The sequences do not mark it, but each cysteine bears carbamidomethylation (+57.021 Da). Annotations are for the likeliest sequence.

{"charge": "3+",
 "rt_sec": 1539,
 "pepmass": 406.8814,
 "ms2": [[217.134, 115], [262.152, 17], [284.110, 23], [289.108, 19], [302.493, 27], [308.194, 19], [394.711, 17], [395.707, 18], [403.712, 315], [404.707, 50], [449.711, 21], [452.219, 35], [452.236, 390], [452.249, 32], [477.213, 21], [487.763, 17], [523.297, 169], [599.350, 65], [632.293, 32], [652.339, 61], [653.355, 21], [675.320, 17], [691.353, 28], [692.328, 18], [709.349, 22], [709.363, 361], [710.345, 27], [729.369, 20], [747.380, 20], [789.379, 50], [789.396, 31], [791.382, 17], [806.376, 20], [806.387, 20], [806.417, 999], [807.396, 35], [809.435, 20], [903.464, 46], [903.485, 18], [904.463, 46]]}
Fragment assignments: 217.134 a2, 262.152 y4(2+), 394.711 y7-H2O(2+), 403.712 y7(2+), 452.236 y8(2+), 487.763 y9(2+), 523.297 y4, 652.339 y5, 691.353 y6-H2O, 692.328 y6-NH3, 709.363 y6, 789.396 y7-NH3, 806.417 y7, 903.464 y8, 904.463 y8+i
Likeliest peptide: MIAPPGEGYKR (0.99)
Modifications: none; Chemical formula: C54H87N15O15S; Precursor error: -0.3 ppm; Bond coverage: 6 of 10; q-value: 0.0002

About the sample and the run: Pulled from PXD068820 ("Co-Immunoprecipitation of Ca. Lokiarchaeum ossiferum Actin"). Biological source: Candidatus Lokiarchaeum ossiferum. The sample: material: formaldehyde-crosslinked cell lysate; treatment: anti-Lokiactin antibody pull-down; extract: immunoprecipitation, on-bead digest. Digestion of the proteins employed trypsin. MS instrument: timsTOF HT.